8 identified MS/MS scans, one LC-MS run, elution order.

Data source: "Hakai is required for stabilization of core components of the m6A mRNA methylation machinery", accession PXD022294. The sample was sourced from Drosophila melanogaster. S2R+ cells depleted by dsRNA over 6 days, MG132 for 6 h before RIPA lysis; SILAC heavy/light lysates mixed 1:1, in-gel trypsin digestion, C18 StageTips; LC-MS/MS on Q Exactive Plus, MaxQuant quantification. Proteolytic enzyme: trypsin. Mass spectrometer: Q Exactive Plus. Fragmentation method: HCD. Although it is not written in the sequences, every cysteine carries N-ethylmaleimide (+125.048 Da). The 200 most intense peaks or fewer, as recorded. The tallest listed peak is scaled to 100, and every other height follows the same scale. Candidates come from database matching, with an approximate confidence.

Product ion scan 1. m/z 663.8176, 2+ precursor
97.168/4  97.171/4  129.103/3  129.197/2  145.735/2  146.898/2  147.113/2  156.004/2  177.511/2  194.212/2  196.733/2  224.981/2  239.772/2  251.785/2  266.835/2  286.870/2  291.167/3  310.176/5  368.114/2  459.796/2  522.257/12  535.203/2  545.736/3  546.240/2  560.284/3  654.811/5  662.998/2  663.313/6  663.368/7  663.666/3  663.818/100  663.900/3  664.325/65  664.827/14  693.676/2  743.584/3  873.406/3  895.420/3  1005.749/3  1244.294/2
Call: STSRPAGSEYGSK (prob. 90%)
Peaks accounted for: 129.103 y1-H2O | 147.113 y1 | 291.167 y3 | 654.811 p-H2O²⁺ | 663.818 p²⁺ | 664.325 p²⁺+i | 664.827 p²⁺+2i | 873.406 b9 | 895.420 y9

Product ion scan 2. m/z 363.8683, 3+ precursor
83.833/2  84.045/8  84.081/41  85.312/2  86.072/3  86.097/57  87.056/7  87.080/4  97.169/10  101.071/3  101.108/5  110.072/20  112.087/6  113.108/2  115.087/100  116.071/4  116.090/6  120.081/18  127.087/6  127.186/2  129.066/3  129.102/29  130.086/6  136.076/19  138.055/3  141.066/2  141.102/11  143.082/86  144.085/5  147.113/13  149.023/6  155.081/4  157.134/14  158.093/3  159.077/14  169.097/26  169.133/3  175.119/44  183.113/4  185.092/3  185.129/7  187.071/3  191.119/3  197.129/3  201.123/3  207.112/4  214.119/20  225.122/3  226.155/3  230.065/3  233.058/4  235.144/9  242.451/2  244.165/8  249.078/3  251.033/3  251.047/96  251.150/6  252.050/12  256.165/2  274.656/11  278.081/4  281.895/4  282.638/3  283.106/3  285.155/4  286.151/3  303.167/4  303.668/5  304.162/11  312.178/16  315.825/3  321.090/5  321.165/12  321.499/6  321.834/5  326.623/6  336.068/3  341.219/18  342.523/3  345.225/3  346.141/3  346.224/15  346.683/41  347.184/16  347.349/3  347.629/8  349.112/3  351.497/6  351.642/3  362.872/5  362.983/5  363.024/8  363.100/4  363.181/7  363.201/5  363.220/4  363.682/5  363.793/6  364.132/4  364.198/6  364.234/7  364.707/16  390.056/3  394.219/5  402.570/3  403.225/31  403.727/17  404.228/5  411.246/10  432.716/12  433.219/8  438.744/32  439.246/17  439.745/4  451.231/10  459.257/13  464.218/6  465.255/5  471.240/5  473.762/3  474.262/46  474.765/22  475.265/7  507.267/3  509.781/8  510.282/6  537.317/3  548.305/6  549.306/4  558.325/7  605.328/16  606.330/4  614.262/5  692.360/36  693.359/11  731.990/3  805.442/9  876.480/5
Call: AAAALSGHVHR (prob. 99%)
Protein match: Fl(2)d-associated complex component (Flacc, Q9VWN4)
Peaks accounted for: 86.097 Imm-L/I | 110.072 Imm-H | 112.087 Imm-R-NH3 | 115.087 a2 | 116.090 a2+i | 143.082 b2 | 144.085 b2+i | 157.134 int AL-CO | 158.093 y1-NH3 | 175.119 y1 | 183.113 int LS-H2O | 185.129 int AL | 201.123 int LS | 214.119 b3 | 256.165 int AAL | 274.656 y4²⁺ | 285.155 b4 | 303.167 y5²⁺ | 312.178 y2 | 346.683 y6²⁺ | 347.184 y6²⁺+i | 394.219 y3-NH3 | 403.225 y7²⁺ | 403.727 y7²⁺+i | 404.228 y7²⁺+2i | 411.246 y3 | 438.744 y8²⁺ | 439.246 y8²⁺+i | 439.745 y8²⁺+2i | 465.255 y9-H2O²⁺ | 474.262 y9²⁺ | 474.765 y9²⁺+i | 475.265 y9²⁺+2i | 509.781 y10²⁺ | 510.282 y10²⁺+i | 548.305 y4 | 549.306 y4+i | 605.328 y5 | 606.330 y5+i | 692.360 y6 | 693.359 y6+i | 805.442 y7 | 876.480 y8

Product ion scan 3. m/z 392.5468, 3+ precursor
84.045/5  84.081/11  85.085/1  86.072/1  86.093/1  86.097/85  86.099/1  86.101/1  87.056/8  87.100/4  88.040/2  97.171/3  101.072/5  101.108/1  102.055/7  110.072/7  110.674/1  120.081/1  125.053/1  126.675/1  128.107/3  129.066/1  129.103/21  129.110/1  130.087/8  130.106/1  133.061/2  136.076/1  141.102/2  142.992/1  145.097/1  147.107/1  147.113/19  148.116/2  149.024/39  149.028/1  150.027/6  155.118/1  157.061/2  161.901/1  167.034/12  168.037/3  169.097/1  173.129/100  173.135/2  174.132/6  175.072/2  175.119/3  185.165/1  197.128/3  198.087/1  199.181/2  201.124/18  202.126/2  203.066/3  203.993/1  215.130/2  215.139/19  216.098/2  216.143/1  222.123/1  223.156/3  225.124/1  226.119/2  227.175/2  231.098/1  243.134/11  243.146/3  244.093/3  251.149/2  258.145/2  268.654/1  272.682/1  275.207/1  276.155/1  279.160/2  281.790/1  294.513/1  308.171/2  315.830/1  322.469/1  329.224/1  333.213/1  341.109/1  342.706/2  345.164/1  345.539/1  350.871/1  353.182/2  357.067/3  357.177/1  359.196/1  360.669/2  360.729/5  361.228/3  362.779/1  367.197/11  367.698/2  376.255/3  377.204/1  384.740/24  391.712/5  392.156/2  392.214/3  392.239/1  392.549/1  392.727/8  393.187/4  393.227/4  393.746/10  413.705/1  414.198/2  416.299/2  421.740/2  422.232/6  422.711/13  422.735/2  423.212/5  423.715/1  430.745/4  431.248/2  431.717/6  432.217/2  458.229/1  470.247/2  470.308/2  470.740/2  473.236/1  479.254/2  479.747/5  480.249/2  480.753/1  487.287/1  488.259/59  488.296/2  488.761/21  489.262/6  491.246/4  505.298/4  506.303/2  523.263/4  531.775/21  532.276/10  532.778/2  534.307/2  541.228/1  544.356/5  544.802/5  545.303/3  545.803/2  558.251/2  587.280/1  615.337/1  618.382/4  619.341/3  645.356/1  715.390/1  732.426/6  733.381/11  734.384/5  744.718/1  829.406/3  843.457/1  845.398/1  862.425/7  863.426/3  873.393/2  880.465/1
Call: SLLENKNTEK (prob. 99%)
Peaks accounted for: 84.045 Imm-E-H2O | 84.081 Imm-K-NH3 | 85.085 Imm-K-NH3+i | 86.097 Imm-L/I | 87.056 Imm-N | 101.108 Imm-K | 102.055 Imm-E | 129.103 y1-H2O | 130.087 y1-NH3 | 130.106 y1-H2O+i | 147.113 y1 | 148.116 y1+i | 173.129 a2 | 174.132 a2+i | 198.087 int NT-H2O | 199.181 int LL-CO | 201.124 b2 | 202.126 b2+i | 215.139 int LE-CO | 216.098 int NT | 216.143 int LE-CO+i | 225.124 int LE-H2O | 227.175 int LL | 231.098 int TE | 243.134 int LE | 243.146 int NK | 244.093 int EN | 258.145 y2-H2O | 276.155 y2 | 357.177 int LEN | 359.196 y3-H2O | 367.197 y6²⁺ | 367.698 y6²⁺+i | 377.204 y3 | 392.549 p³⁺ | 422.711 y7-H2O²⁺ | 423.212 y7-H2O²⁺+i | 423.715 y7-H2O²⁺+2i | 431.717 y7²⁺ | 432.217 y7²⁺+i | 473.236 y4-H2O | 479.254 y8-H2O²⁺ | 479.747 y8-NH3²⁺ | 480.249 y8-NH3²⁺+i | 480.753 y8-NH3²⁺+2i | 488.259 y8²⁺ | 488.761 y8²⁺+i | 489.262 y8²⁺+2i | 491.246 y4 | 544.802 y9²⁺ | 545.303 y9²⁺+i | 545.803 y9²⁺+2i | 619.341 y5 | 733.381 y6 | 734.384 y6+i | 845.398 y7-NH3 | 862.425 y7 | 863.426 y7+i

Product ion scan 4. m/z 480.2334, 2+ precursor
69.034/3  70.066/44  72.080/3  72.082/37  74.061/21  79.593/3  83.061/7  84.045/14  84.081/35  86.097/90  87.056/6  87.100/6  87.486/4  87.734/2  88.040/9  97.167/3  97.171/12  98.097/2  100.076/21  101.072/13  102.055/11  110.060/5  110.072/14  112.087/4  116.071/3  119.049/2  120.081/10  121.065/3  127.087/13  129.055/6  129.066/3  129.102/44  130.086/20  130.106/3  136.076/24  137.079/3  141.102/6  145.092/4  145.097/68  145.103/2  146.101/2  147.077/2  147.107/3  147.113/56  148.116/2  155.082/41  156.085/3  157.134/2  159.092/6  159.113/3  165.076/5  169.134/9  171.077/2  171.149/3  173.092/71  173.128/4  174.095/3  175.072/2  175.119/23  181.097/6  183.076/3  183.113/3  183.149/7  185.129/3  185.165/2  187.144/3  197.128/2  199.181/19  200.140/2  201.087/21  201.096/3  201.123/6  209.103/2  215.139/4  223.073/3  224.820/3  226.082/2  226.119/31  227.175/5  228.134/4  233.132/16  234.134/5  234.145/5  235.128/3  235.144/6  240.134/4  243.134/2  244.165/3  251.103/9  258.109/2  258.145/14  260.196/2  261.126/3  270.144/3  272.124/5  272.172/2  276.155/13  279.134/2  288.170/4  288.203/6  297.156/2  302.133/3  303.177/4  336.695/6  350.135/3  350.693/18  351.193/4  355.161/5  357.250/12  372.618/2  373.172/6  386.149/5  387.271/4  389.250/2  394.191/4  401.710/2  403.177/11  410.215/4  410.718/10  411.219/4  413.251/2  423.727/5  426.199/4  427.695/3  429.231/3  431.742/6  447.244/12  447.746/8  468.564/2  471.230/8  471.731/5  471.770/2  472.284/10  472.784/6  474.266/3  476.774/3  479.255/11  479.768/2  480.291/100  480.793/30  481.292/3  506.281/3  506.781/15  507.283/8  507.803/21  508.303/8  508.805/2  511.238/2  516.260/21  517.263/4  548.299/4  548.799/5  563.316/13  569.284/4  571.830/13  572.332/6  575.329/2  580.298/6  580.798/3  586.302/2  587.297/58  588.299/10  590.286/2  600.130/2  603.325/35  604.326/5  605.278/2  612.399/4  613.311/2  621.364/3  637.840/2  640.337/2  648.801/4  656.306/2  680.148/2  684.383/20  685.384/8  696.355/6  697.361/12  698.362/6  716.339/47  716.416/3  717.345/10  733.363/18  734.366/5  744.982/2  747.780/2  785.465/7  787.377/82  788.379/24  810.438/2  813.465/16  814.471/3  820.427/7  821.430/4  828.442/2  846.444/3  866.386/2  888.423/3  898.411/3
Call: ATAEAICR (prob. 99%)
Protein match: Calcium-transporting ATPase sarcoplasmic/endoplasmic reticulum type (SERCA, P22700)
Peaks accounted for: 74.061 Imm-T | 84.045 Imm-E-H2O | 86.097 Imm-L/I | 87.100 Imm-L/I+i | 102.055 Imm-E | 112.087 Imm-R-NH3 | 145.097 a2 | 146.101 a2+i | 155.082 b2-H2O | 156.085 b2-H2O+i | 173.092 b2 | 174.095 b2+i | 175.119 y1 | 226.119 b3-H2O | 272.124 int AEA | 302.133 int TAE | 355.161 b4-H2O | 373.172 b4 | 386.149 y2-NH3 | 394.191 y6²⁺ | 403.177 y2 | 426.199 b5-H2O | 471.230 p-H2O²⁺ | 471.731 p-H2O²⁺+i | 516.260 y3 | 517.263 y3+i | 569.284 y4-H2O | 587.297 y4 | 588.299 y4+i | 716.339 y5 | 717.345 y5+i | 787.377 y6 | 788.379 y6+i | 888.423 y7

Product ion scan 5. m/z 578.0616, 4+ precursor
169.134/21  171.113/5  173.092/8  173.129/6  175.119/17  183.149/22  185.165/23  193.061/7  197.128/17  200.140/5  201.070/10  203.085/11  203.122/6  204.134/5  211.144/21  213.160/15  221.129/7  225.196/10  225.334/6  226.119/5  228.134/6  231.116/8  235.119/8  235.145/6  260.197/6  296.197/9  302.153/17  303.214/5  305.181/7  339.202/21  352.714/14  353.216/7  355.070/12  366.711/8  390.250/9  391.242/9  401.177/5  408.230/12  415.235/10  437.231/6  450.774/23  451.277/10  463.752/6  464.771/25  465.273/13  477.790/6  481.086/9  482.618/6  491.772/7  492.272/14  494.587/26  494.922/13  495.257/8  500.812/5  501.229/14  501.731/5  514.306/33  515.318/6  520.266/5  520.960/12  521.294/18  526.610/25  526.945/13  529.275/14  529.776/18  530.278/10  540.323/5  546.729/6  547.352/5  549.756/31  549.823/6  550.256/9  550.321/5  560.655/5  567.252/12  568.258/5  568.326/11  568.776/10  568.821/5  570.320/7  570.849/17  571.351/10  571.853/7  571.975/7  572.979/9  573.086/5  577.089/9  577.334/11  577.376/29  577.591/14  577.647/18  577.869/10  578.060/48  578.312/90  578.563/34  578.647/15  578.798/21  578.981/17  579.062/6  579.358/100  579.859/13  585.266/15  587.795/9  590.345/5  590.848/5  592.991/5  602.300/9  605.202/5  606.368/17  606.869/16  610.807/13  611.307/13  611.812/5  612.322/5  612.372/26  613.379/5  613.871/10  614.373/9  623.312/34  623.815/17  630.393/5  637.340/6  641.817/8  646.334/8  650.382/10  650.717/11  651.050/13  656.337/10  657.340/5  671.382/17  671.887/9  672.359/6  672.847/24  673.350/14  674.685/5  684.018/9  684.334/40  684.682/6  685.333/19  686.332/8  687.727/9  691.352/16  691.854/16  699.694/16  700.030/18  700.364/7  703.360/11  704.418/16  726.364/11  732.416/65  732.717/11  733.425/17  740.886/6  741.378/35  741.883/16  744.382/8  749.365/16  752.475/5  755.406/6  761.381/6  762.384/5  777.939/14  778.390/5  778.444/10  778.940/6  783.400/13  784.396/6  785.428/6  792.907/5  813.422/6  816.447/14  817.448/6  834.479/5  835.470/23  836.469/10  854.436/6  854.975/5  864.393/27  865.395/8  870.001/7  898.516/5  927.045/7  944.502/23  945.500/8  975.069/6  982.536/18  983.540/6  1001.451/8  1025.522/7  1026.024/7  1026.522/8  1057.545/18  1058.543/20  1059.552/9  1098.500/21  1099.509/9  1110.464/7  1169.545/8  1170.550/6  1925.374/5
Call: LVERPHPVVLAPHDFCNIK (prob. 99%)
Protein match: Coatomer subunit beta (betaCOP, P45437)
Peaks accounted for: 185.165 a2 | 213.160 b2 | 260.197 y2 | 296.197 int PVV | 366.711 b6²⁺ | 415.235 b7²⁺ | 464.771 b8²⁺ | 465.273 b8²⁺+i | 482.618 b13³⁺ | 501.229 y7²⁺ | 501.731 y7²⁺+i | 514.306 b9²⁺ | 520.266 int ERPH | 520.960 b14³⁺ | 521.294 b14³⁺+i | 526.610 y13³⁺ | 526.945 y13³⁺+i | 549.756 y8²⁺ | 550.256 y8²⁺+i | 570.849 b10²⁺ | 571.351 b10²⁺+i | 571.853 b10²⁺+2i | 578.060 p⁴⁺ | 578.312 p⁴⁺+i | 578.563 p⁴⁺+2i | 602.300 y4 | 605.202 int DFCN | 606.368 b11²⁺ | 606.869 b11²⁺+i | 641.817 y10²⁺ | 684.018 b17³⁺ | 691.352 y11²⁺ | 691.854 y11²⁺+i | 699.694 y17³⁺ | 700.030 y17³⁺+i | 700.364 y17³⁺+2i | 704.418 a6 | 732.416 b6 | 732.717 y18³⁺ | 733.425 b6+i | 740.886 y12²⁺ | 749.365 y5 | 864.393 y6 | 865.395 y6+i | 1001.451 y7 | 1025.522 b17²⁺ | 1026.024 b17²⁺+i | 1026.522 b17²⁺+2i | 1098.500 y8 | 1099.509 y8+i | 1169.545 y9 | 1170.550 y9+i

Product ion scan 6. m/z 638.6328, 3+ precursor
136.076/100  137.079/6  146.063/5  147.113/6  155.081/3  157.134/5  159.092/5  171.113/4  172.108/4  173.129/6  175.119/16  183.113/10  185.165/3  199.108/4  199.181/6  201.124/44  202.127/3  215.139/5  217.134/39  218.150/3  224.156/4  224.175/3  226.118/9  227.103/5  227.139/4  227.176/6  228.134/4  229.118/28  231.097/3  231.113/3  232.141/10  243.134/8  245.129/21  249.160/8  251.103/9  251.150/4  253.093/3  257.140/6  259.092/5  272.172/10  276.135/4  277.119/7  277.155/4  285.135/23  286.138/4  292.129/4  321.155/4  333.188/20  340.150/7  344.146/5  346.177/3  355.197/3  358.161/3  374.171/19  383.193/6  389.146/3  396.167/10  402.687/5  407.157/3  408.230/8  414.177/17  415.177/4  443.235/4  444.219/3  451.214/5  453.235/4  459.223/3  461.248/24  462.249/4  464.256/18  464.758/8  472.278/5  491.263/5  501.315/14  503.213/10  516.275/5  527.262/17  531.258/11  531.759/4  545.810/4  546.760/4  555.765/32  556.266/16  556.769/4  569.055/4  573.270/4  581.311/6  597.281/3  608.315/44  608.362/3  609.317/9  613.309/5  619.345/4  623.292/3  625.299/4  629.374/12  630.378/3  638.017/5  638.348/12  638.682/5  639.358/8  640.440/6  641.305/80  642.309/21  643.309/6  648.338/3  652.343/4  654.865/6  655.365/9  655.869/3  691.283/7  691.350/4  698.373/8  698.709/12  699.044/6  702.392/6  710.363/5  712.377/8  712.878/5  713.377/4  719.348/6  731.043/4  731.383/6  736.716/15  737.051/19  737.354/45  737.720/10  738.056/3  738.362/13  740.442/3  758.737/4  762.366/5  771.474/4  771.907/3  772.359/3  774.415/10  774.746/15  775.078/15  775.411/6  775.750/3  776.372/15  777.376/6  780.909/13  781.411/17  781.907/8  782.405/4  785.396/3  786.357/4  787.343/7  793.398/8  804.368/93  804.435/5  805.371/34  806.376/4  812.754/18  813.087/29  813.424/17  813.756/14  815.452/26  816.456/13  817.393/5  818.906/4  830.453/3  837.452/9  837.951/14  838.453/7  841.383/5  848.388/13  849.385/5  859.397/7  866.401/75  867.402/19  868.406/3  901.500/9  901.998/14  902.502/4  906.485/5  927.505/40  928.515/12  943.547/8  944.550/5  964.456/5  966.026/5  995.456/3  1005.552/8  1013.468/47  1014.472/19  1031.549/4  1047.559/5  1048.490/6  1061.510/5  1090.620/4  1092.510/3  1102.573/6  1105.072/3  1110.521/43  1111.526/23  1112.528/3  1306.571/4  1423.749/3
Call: HFEINYPFEEFQTGR (prob. 99%)
Protein match: RE39339p (Pdpr, Q8MQN6)
Peaks accounted for: 136.076 Imm-Y | 137.079 Imm-Y+i | 175.119 y1 | 215.139 int EI-CO | 217.134 int PF-CO | 228.134 int IN | 231.097 int EE-CO | 232.141 y2 | 243.134 int EI | 245.129 int PF | 257.140 a2 | 259.092 int EE | 276.135 int FQ | 277.119 int FE | 285.135 b2 | 286.138 b2+i | 321.155 b5²⁺ | 333.188 y3 | 374.171 int PFE | 396.167 b3-H2O | 402.687 b6²⁺ | 414.177 b3 | 415.177 b3+i | 443.235 y4-H2O | 444.219 y4-NH3 | 451.214 b7²⁺ | 461.248 y4 | 462.249 y4+i | 503.213 int PFEE | 527.262 b4 | 546.760 y9-H2O²⁺ | 555.765 y9²⁺ | 556.266 y9²⁺+i | 556.769 y9²⁺+2i | 608.315 y5 | 609.317 y5+i | 613.309 a5 | 623.292 b5-H2O | 641.305 b5 | 642.309 b5+i | 643.309 b5+2i | 719.348 y6-H2O | 737.354 y6 | 738.362 y6+i | 776.372 a6 | 777.376 a6+i | 786.357 b6-H2O | 787.343 b6-NH3 | 804.368 b6 | 805.371 b6+i | 806.376 b6+2i | 848.388 y7-H2O | 849.385 y7-H2O+i | 866.401 y7 | 867.402 y7+i | 868.406 y7+2i | 995.456 y8-H2O | 1013.468 y8 | 1014.472 y8+i | 1048.490 b8 | 1092.510 y9-H2O | 1110.521 y9 | 1111.526 y9+i | 1112.528 y9+2i | 1306.571 b10

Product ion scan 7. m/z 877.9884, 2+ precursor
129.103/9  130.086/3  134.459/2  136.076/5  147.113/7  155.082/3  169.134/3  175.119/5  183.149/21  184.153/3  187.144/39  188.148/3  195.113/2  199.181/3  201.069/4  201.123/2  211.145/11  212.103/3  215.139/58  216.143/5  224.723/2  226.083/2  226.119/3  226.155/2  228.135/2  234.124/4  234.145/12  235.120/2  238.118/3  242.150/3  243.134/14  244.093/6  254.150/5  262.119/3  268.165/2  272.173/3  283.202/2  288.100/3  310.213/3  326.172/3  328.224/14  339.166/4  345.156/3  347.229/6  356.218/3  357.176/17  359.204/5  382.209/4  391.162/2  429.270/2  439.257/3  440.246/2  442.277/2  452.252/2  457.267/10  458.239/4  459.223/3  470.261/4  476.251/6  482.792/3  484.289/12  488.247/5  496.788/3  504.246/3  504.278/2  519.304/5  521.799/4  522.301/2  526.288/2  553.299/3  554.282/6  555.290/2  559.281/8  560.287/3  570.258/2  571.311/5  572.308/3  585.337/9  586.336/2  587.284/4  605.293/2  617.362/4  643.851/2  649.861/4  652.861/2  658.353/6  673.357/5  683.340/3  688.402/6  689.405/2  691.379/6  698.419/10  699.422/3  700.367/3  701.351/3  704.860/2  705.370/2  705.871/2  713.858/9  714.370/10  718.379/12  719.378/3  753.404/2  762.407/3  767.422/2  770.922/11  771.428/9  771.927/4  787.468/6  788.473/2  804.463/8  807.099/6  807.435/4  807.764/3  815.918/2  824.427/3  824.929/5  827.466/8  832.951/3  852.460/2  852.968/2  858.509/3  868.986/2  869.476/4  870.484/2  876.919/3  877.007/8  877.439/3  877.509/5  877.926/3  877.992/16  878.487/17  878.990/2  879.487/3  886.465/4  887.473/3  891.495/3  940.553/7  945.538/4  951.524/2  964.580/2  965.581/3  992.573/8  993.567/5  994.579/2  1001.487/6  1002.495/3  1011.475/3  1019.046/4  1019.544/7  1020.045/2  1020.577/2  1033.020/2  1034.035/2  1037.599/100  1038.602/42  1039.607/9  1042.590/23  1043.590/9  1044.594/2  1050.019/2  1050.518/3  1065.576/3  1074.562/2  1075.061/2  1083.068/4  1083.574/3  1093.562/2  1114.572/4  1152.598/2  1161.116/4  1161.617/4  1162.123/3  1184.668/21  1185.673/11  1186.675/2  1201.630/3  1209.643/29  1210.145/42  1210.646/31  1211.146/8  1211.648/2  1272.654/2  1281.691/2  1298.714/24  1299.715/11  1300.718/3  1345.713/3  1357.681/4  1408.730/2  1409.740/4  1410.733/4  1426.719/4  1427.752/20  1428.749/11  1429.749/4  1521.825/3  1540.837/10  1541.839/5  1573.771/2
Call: TLLENFPLELTHLSK (prob. 99%)
Protein match: Nucleoporin Nup188 (Nup188, A0A0B4K859)
Peaks accounted for: 129.103 y1-H2O | 130.086 y1-NH3 | 147.113 y1 | 183.149 int PL-CO | 184.153 int PL-CO+i | 187.144 a2 | 188.148 a2+i | 201.123 int LS | 211.145 int PL | 215.139 b2 | 216.143 b2+i | 226.083 int EN-H2O | 234.124 int NF-CO | 234.145 y2 | 243.134 int LE | 244.093 int EN | 262.119 int NF | 310.213 b3-H2O | 328.224 b3 | 339.166 int LEN-H2O | 347.229 y3 | 356.218 int LLE | 357.176 int LEN | 391.162 int ENF | 429.270 a4 | 439.257 b4-H2O | 457.267 b4 | 470.261 int LLEN | 484.289 y4 | 504.246 int LENF | 519.304 y9²⁺ | 553.299 b5-H2O | 554.282 b5-NH3 | 555.290 b5-NH3+i | 571.311 b5 | 585.337 y5 | 586.336 y5+i | 649.861 y11²⁺ | 691.379 int PLELTH | 698.419 y6 | 699.422 y6+i | 700.367 b6-H2O | 701.351 b6-NH3 | 705.370 y12-H2O²⁺ | 705.871 y12-H2O²⁺+i | 718.379 b6 | 719.378 b6+i | 762.407 y13-NH3²⁺ | 770.922 y13²⁺ | 771.428 y13²⁺+i | 771.927 y13²⁺+2i | 827.466 y7 | 868.986 p-H2O²⁺ | 869.476 p-NH3²⁺ | 877.992 p²⁺ | 878.487 p²⁺+i | 878.990 p²⁺+2i | 879.487 p²⁺+3i | 940.553 y8 | 1020.577 y9-NH3 | 1037.599 y9 | 1038.602 y9+i | 1039.607 y9+2i | 1184.668 y10 | 1185.673 y10+i | 1186.675 y10+2i | 1281.691 y11-NH3 | 1298.714 y11 | 1299.715 y11+i | 1300.718 y11+2i | 1409.740 y12-H2O | 1410.733 y12-H2O+i | 1427.752 y12 | 1428.749 y12+i | 1429.749 y12+2i | 1521.825 b13 | 1540.837 y13 | 1541.839 y13+i

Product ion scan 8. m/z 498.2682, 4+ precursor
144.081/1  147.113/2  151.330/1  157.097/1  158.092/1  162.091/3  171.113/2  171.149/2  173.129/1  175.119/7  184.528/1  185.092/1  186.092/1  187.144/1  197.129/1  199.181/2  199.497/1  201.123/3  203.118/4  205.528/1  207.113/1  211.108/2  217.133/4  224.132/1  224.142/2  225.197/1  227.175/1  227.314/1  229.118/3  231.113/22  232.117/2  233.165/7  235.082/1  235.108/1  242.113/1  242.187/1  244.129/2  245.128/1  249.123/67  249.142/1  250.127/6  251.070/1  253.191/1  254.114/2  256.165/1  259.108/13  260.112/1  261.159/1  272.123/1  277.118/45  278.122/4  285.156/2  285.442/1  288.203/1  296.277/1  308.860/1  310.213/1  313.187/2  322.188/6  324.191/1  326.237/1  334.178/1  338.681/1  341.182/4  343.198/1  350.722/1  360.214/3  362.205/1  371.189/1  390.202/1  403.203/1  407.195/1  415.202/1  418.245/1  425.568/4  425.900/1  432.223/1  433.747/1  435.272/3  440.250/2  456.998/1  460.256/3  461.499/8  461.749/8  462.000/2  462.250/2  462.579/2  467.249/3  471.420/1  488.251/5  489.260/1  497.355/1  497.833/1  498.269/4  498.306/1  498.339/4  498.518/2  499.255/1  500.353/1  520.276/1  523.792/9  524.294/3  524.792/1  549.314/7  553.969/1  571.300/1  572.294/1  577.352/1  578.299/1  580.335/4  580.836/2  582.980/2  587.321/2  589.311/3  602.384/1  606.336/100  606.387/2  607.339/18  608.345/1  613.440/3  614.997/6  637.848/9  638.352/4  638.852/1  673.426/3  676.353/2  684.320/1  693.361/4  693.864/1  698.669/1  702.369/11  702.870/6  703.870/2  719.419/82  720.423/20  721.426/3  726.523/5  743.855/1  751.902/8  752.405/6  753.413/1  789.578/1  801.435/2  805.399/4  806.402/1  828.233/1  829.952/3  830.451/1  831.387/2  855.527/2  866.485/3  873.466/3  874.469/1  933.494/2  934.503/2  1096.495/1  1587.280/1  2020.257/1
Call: FPSGVVEDILKEMQNRK (prob. 98%)
Protein match: Rho GTPase activating protein at 15B, isoform C (RhoGAP15B, Q9VX92)
Peaks accounted for: 147.113 y1 | 217.133 a2 | 245.128 b2 | 338.681 y5²⁺ | 403.203 y6²⁺ | 425.568 y10³⁺ | 425.900 y10³⁺+i | 460.256 a5 | 461.499 y16⁴⁺ | 461.749 y16⁴⁺+i | 462.000 y16⁴⁺+2i | 462.250 y16⁴⁺+3i | 467.249 y7²⁺ | 488.251 b5 | 498.269 p⁴⁺ | 498.518 p⁴⁺+i | 523.792 y8²⁺ | 524.294 y8²⁺+i | 524.792 y8²⁺+2i | 580.335 y9²⁺ | 580.836 y9²⁺+i | 587.321 b6 | 614.997 y16³⁺ | 637.848 y10²⁺ | 638.352 y10²⁺+i | 638.852 y10²⁺+2i | 676.353 y5 | 693.361 y11-H2O²⁺ | 693.864 y11-H2O²⁺+i | 702.369 y11²⁺ | 702.870 y11²⁺+i | 751.902 y12²⁺ | 752.405 y12²⁺+i | 801.435 y13²⁺ | 805.399 y6 | 806.402 y6+i | 829.952 y14²⁺ | 830.451 y14²⁺+i | 831.387 b8 | 873.466 y15²⁺ | 933.494 y7 | 934.503 y7+i